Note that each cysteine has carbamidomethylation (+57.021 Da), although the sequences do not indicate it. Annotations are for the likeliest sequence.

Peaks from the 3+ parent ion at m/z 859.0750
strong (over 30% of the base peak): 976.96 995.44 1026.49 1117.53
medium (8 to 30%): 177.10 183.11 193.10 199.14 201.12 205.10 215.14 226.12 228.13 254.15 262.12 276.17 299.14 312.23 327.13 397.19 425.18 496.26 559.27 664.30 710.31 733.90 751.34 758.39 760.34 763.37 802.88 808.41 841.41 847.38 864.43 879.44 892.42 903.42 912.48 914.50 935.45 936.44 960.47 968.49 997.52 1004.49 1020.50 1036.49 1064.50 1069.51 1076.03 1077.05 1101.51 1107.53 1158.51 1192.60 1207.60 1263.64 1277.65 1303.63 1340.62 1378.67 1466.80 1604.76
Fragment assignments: y6 at 664.30, y7 at 751.34, y8 at 864.43, y9 at 935.45, y10 at 1064.50, y11 at 1192.60, y12 at 1263.64, y13 at 1378.67, y15 at 1604.76, y15(2+) at 802.88, y17(2+) at 903.42, y18(2+) at 976.96, y19(2+) at 1026.49, y20(2+) at 1076.03, b2 at 205.10, b3 at 262.12, b4 at 425.18, a2 at 177.10, a4 at 397.19
Candidate sequences: {"GFGYVVFSNPEDAKEAISTMAGER": "firm, 99%"}
Molecular formula: C113H171N29O38S | Monoisotopic mass: 2574.2061 Da | Precursor mass error: -1.1 ppm | Explained intensity: 32% | Bonds covered: 15 of 23 | Precursor neutral mass: 2574.203 Da

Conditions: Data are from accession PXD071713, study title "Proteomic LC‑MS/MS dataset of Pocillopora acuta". Species: Pocillopora acuta. Sample conditions: material: whole larvae (pool of 10); time: stage 4 settler. The digesting enzyme was trypsin. Fragmentation by HCD; spectra measured on Q Exactive HF.